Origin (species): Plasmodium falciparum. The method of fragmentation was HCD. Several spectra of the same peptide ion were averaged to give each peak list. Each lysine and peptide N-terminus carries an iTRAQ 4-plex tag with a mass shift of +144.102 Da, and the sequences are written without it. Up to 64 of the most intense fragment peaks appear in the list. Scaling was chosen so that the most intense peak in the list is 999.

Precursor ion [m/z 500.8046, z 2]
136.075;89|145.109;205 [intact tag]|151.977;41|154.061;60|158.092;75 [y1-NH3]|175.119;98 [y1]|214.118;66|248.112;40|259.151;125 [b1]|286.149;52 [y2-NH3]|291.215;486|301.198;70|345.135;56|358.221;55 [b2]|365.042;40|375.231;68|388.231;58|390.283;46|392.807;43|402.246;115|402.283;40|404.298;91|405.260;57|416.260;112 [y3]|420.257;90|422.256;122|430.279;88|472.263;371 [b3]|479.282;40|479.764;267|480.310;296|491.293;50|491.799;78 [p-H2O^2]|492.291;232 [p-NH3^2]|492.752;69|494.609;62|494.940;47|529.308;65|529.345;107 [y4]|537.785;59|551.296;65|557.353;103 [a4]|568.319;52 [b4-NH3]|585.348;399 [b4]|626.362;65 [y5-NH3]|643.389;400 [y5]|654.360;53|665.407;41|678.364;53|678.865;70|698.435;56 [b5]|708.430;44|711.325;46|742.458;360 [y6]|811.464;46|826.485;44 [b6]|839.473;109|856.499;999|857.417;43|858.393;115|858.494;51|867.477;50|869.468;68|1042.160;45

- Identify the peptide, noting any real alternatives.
  * NVNIIQR 0.99

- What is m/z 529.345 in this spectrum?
  Identity of m/z 529.345: y4 - the last 4 residues (IIQR), charge 1+.